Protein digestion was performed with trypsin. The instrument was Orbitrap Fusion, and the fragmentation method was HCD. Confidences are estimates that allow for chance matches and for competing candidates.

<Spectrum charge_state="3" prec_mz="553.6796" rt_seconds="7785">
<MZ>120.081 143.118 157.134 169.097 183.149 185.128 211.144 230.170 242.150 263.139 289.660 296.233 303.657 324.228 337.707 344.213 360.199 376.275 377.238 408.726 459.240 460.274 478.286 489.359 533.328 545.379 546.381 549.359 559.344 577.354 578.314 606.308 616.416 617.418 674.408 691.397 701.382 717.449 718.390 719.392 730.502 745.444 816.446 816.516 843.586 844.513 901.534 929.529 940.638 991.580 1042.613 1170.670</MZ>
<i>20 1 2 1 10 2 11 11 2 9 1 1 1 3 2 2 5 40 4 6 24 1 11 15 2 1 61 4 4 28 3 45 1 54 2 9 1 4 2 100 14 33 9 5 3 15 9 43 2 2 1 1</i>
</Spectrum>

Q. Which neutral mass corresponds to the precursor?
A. 1658.017 Da, found by subtracting 1.00728 from the m/z and multiplying the difference by 3.

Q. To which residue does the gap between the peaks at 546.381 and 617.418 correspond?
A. Measured gap 71.037 versus residue mass 71.037: a match to alanine (A).

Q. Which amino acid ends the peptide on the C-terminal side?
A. That is lysine (K).

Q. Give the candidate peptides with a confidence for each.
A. (+229.16)-NDFLPLIAGIK(+229.16)
Reliability: 0.99

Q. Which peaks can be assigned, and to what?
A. 376.275 (y1), 489.359 (y2), 546.381 (y3), 617.418 (y4), 730.502 (y5), 843.586 (y6), 940.638 (y7), 344.213 (b1), 459.240 (b2), 606.308 (b3), 719.392 (b4), 816.446 (b5), 929.529 (b6), 1042.613 (b7), 1170.670 (b9), 701.382 (b4-H2O), 578.314 (a3), 691.397 (a4), 901.534 (a6), 157.134 (int(IA-CO)), 183.149 (int(LP-CO)), 185.128 (int(IA)), 211.144 (int(LP)), 242.150 (int(IAG)), 324.228 (int(LPL)), 120.081 (imm F), 230.170 (intact tag)

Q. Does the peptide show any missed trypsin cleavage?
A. No.

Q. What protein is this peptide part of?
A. Bonus, isoform C (bon, A0A0B4KGE5), residues 10 to 20.